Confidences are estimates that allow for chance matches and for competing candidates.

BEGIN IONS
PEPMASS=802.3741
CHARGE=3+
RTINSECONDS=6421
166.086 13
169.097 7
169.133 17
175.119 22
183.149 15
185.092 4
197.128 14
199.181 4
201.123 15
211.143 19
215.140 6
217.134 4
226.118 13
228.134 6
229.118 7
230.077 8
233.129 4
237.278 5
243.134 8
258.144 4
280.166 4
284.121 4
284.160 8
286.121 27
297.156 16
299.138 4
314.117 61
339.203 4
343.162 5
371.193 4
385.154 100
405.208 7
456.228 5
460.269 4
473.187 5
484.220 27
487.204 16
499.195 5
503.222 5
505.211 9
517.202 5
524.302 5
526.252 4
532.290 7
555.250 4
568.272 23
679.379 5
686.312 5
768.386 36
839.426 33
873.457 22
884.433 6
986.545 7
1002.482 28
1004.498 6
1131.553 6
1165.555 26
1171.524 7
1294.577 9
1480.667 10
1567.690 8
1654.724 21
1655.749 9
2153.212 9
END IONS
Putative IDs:
- C(+39.99)GIAVAPVSSWEYYASIYTER (prob. 85%)
PTMs: cyclised carbamidomethylation on C1; Calculated mass: 2404.1045 Da; Intensity explained: 65%; Bonds covered: 16 of 20; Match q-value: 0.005; Residues whose order the peaks leave open: G2-I3, P7-V8, S16-I17, T19-E20
Interpreted peaks:
- 385.154: b4
- 314.117: b3
- 768.386: y6
- 839.426: y7
- 1002.482: y8
- 286.121: a3
- 484.220: b5
- 1165.555: y9
- 568.272: y4
- 175.119: y1
- 1654.724: y13
- 169.133: PV-CO internal
- 201.123: SI internal
- 197.128: PV internal
- 1480.667: y11
- 1294.577: y10
- 1567.690: y12
- 284.160: PVS internal
- 169.097: AP internal
- 405.208: y3
- 1131.553: y20^2
- 456.228: a5
- 686.312: PVSSWE internal
- 371.193: PVSS internal
- 555.250: b6
- 339.203: AVAP internal

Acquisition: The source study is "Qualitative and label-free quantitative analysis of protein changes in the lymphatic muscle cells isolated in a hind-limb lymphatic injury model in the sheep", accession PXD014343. Source organism: Ovis aries. Experimental condition: material: primary lymphatic muscle cells (cultured); medium: DMEM high glucose with 10% fetal bovine serum; pooling: cells pooled from three sheep by leg of origin. Protein digestion was performed with trypsin. The spectra were recorded on Q Exactive.